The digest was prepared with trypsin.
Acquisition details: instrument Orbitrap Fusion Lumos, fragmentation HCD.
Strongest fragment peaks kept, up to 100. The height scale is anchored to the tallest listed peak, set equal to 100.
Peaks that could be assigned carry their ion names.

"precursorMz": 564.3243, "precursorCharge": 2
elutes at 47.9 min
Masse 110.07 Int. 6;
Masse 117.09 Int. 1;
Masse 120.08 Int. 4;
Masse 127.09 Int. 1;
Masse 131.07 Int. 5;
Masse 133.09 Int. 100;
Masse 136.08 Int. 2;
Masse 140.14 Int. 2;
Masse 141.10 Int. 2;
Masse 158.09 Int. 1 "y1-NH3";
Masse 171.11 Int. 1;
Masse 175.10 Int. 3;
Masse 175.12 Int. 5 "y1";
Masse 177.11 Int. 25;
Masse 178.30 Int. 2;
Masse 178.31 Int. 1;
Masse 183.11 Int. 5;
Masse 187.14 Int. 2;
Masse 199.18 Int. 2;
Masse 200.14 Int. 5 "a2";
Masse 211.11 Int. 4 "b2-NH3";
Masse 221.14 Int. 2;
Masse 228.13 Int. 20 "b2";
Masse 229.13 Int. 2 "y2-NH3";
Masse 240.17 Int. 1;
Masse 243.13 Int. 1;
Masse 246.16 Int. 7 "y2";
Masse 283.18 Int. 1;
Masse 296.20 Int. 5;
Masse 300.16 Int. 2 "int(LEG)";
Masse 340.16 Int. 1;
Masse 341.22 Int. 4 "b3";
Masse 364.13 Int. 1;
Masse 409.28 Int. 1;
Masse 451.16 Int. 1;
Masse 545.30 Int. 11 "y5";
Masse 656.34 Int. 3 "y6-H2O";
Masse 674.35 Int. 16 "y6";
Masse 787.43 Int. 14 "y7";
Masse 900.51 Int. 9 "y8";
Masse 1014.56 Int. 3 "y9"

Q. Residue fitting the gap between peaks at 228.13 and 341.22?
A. Subtraction gives 113.09, which matches the residue mass of leucine or isoleucine (L/I) (113.08).

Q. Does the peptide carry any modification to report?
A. Negative.

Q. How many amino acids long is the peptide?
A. The peptide has 10 residues.

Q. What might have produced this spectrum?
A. LNLLEGLEAR, probability 0.99